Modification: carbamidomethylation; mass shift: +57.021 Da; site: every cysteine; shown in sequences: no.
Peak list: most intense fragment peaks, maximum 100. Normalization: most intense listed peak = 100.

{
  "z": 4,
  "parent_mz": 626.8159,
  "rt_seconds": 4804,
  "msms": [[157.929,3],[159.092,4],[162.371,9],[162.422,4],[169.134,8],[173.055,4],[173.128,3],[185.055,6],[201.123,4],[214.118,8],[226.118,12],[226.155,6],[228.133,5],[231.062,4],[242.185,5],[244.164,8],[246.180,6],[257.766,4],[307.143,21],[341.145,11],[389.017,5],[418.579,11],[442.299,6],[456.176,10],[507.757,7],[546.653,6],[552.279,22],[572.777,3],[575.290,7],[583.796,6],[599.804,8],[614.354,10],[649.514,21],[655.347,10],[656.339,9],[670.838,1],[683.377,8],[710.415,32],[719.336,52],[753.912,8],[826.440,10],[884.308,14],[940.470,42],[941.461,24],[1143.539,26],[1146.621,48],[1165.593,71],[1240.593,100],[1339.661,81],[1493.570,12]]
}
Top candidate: DRKEWADLEPVPQDDGPNPVVK
Chance of being right: 90%
Intensity explained: 51% | Observed mass: 2503.234 Da | Order taken from the database: D1-L8, P12-Q13, G16-N18, V21-K22
What each peak is: 159.092 (immonium W), 173.055 (internal DG), 173.128 (y3^2), 226.118 (internal PQ), 231.062 (internal DD), 246.180 (y2), 341.145 (internal PQD), 442.299 (y4), 507.757 (b8^2), 710.415 (y7), 940.470 (y9), 1143.539 (b9), 1165.593 (y11), 1240.593 (b10), 1339.661 (b11)

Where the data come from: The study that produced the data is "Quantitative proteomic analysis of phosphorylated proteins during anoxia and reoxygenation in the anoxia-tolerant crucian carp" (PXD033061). The sample was obtained from Carassius carassius. Experimental condition: material: brain; extract: phosphopeptides (TiO2 enrichment). Peptides were produced with trypsin as the protease. Instrument of acquisition: Q Exactive.